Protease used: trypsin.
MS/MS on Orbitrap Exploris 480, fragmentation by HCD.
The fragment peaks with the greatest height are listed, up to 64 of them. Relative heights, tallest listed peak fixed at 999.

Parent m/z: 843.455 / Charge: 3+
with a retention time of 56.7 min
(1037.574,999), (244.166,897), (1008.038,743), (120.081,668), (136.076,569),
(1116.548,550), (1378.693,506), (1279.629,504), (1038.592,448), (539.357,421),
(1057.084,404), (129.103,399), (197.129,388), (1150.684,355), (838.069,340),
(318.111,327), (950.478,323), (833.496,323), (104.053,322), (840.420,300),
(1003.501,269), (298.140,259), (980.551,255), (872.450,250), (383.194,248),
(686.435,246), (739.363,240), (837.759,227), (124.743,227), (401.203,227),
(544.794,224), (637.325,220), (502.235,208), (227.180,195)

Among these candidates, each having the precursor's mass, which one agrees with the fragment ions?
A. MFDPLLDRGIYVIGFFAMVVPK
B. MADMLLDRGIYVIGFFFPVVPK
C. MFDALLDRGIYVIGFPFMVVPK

Answer: B

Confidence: 0.99
Peak annotations: 1037.57: y9 | 244.17: y2 | 120.08: imm F | 136.08: imm Y | 1116.55: b10 | 1378.69: b12 | 1279.63: b11 | 539.36: y5 | 129.10: y1-H2O | 197.13: PV internal | 1150.68: y10 | 318.11: b3 | 833.50: y7 | 104.05: imm M | 980.55: y8 | 686.44: y6 | 502.24: b9++